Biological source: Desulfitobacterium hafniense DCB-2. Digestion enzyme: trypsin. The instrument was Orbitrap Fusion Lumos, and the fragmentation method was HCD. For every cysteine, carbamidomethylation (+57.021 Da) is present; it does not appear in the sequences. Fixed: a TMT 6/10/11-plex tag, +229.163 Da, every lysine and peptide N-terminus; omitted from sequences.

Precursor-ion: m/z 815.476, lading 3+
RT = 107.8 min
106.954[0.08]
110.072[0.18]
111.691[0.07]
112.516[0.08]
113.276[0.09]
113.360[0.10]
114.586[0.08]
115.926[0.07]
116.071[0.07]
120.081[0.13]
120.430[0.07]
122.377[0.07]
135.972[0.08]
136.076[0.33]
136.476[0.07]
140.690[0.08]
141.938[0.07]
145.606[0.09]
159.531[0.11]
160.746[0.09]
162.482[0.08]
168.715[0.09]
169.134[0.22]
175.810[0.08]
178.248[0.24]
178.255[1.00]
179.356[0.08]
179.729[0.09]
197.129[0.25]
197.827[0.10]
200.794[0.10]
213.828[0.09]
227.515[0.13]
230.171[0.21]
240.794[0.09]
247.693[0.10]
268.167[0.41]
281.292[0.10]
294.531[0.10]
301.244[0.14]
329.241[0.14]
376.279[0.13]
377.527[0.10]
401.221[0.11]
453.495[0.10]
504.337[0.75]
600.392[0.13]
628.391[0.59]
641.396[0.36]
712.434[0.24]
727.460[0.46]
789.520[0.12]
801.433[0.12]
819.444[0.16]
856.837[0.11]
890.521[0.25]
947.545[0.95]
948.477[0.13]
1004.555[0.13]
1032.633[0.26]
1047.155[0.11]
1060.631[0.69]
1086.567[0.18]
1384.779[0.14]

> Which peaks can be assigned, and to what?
{"y1": 376.279, "y3": 504.337, "y4": 641.396, "y5": 712.434, "y11": 1384.779, "b1": 329.241, "b4": 628.391, "b5": 727.460, "b6": 890.521, "b7": 947.545, "b8": 1060.631, "a1": 301.244, "a4": 600.392, "a8": 1032.633, "int PV-CO": 169.134, "int PV": 197.129, "int GIP": 268.167, "immonium H": 110.072, "immonium Y": 136.076, "cleaved tag": 230.171}

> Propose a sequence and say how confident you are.
VIGEVYGIPVAIEYAHGAK
Conf.: high, 99%

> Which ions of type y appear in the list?
y1, y3, y4, y5 and y11.

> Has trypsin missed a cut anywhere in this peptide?
Zero missed sites.